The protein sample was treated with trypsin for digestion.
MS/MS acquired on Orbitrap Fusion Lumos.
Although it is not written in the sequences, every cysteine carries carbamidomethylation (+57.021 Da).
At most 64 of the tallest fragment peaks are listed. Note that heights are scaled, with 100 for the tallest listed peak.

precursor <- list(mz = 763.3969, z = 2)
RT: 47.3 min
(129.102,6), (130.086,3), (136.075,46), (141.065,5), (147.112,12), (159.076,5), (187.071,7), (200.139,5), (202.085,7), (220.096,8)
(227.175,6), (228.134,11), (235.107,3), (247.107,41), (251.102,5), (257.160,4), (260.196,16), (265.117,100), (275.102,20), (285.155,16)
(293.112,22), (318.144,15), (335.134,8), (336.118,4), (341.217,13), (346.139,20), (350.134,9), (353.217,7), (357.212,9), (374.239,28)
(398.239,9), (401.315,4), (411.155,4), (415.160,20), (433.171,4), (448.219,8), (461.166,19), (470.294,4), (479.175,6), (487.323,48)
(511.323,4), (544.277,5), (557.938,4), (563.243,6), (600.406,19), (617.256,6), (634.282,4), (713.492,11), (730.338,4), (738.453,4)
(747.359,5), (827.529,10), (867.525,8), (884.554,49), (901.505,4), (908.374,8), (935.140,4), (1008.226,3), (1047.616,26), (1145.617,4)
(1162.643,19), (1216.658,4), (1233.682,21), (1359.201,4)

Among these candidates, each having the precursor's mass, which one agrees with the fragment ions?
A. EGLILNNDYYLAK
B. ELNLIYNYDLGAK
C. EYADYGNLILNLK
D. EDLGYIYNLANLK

C (EYADYGNLILNLK). b and y ions matched to peaks: 2 for A, 1 for B, 13 for C and 3 for D.

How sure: 99%
Fragment annotation: y1-H2O at 129.10 | y1-NH3 at 130.09 | immonium Y at 136.08 | y1 at 147.11 | int. AD-CO at 159.08 | int. AD at 187.07 | int. NL-CO at 200.14 | int. LI at 227.18 | int. NL at 228.13 | int. YA at 235.11 | y2 at 260.20 | a2 at 265.12 | b2-H2O at 275.10 | int. GNL at 285.16 | b2 at 293.11 | int. YGN at 335.13 | int. DYG at 336.12 | int. NLI at 341.22 | b3-H2O at 346.14 | int. YAD at 350.13 | y3-NH3 at 357.21 | y3 at 374.24 | int. GNLI at 398.24 | int. YGNL at 448.22 | b4-H2O at 461.17 | y4-NH3 at 470.29 | b4 at 479.18 | y4 at 487.32 | y5 at 600.41 | y6 at 713.49 | y7 at 827.53 | y8-NH3 at 867.53 | y8 at 884.55 | b8-H2O at 908.37 | y9 at 1047.62 | y10-NH3 at 1145.62 | y10 at 1162.64 | y11-NH3 at 1216.66 | y11 at 1233.68